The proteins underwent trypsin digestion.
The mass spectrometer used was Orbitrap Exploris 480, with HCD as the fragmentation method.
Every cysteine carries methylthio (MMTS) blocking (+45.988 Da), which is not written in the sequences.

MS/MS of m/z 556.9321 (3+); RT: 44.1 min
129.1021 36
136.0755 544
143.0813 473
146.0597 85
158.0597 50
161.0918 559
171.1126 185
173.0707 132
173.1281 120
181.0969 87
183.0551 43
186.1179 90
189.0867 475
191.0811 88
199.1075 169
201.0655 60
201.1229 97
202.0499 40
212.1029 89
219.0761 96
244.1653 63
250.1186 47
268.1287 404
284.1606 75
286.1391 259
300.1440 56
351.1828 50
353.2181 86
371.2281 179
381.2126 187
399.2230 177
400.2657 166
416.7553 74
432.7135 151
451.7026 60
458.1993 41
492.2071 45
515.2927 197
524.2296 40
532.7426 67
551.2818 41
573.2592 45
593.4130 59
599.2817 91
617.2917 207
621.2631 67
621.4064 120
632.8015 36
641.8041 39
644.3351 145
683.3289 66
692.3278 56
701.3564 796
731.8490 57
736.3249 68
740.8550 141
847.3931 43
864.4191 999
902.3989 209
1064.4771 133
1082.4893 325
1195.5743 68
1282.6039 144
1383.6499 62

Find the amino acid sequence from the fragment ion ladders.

Taking the precursor at m/z 556.9321 with its charge of 3+, we get a neutral mass of 1667.774 Da.

Take water plus a proton (19.018) as the start and read the y series from the C-terminus:
y2 244.1653: +225.1475 = a gap that may be K + P (this step gives no order)
y3 400.2657: +156.1004 = R
y4 515.2927: +115.0270 = D
y5 644.3351: +129.0424 = E
y6 701.3564: +57.0213 = G
y7 864.4191: +163.0627 = Y
y? 1082.4893: +218.0702 = a gap that may be A + M(+15.99), or M + S (this step gives no order)
y? 1195.5743: +113.0850 = L/I
y? 1282.6039: +87.0296 = S
y? 1383.6499: +101.0460 = T
End of the y ladder to MH+: 285.13 = a gap that may be E + R, or V + W (this step gives no order)

b-ion ladder, read starting at the N-terminus, from a single proton (1.007):
b2 189.0867: +188.0794 = a gap that may be G + M, or S + T (this step gives no order)
b3 286.1391: +97.0524 = P

The steps fix [188.0794]PTSL[218.0702]YGEDR[225.1475], where a mass stands for residues that they leave open. L = Leu or Ile.

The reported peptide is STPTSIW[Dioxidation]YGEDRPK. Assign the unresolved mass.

- ST: calculated 188.080, observed 188.0794
- W[Dioxidation]: calculated 218.069, observed 218.0702
- PK: calculated 225.148, observed 225.1475
Its calculated mass is 1667.779 Da, and the precursor gives 1667.774.

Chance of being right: 90%
Peaks accounted for:
- y2, 244.1653
- y3, 400.2657
- y4, 515.2927
- y5, 644.3351
- y6, 701.3564
- y6^2+, 351.1828
- y7, 864.4191
- y7^2+, 432.7135
- y8, 1082.4893
- y9, 1195.5743
- y10, 1282.6039
- y10^2+, 641.8041
- y11, 1383.6499
- y11^2+, 692.3278
- y12^2+, 740.8550
- b2, 189.0867
- b3, 286.1391
- y1-18, 129.1021
- y7-17, 847.3931
- y8-18, 1064.4771
- y8-18^2+, 532.7426
- y10-18^2+, 632.8015
- y11-18^2+, 683.3289
- y12-18^2+, 731.8490
- b3-18, 268.1287
- a2, 161.0918
- int TP-28, 171.1126
- int SI-28, 173.1281
- int TP-18, 181.0969
- int TP, 199.1075
- int SI, 201.1229
- int PTSI, 399.2230
- int GEDR, 458.1993
- int PTSIW[Dioxidation], 617.2917
- immonium Y, 136.0755